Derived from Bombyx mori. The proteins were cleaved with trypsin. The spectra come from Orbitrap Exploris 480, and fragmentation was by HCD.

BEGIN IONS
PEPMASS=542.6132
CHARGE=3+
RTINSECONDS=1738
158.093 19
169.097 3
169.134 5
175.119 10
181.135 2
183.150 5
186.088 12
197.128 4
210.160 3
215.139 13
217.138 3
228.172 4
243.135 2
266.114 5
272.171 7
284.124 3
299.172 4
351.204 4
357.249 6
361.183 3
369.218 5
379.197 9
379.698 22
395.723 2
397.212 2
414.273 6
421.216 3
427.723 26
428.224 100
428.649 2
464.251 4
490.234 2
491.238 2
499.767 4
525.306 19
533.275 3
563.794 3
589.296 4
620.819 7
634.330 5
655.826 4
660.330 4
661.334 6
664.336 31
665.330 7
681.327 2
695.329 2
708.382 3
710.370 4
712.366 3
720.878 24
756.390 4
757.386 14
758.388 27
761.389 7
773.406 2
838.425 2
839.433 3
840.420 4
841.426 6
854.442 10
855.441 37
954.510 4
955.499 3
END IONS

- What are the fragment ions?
  a2	158.093
y1	175.119
b2	186.088
b3	299.172
y6++	395.723
y7++	464.251
y8++	499.767
y9++	563.794
y10++	620.819
y5	634.330
y11-NH3++	655.826
y11++	664.336
b7-H2O	681.327
y12-NH3++	712.366
y12++	720.878
y13++	756.390
y6-NH3	773.406

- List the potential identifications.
  1) NALSNQAHRPQYAR | almost certain, 99%
Likely co-fragmented peptide: KVPPAVEGER, 2+, precursor 541.30. Ions: b2 228.172, y3 361.183, y5 589.296, y6 660.330, y7 757.386, y8 854.442